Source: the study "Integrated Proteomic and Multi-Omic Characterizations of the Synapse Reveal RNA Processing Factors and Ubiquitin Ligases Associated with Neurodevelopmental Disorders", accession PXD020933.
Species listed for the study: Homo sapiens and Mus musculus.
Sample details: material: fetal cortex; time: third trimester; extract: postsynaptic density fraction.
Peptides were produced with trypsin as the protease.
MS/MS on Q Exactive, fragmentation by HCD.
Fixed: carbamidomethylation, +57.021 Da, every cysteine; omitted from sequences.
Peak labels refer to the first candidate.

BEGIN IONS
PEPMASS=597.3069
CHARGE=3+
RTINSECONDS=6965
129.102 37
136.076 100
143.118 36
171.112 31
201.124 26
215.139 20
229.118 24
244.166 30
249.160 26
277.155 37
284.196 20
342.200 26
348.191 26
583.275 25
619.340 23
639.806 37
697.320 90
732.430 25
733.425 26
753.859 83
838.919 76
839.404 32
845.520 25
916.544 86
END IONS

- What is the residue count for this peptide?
  Residue count: 15.

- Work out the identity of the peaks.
  244.166 is y2, 583.275 is y9^2+, 639.806 is y10^2+, 697.320 is y11^2+, 753.859 is y12^2+, 838.919 is y14^2+, 171.112 is b2, 284.196 is b3, 129.102 is y1-18, 143.118 is a2, 201.124 is internal LD-28, 229.118 is internal LD, 342.200 is internal ILD

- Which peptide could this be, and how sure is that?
  LGILDLLDEECKM[Oxidation]PK
Certainty: 0.99
Runners-up: none found

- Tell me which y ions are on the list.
  y2, y9, y10, y11, y12 and y14.

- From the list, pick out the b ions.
  b2 and b3.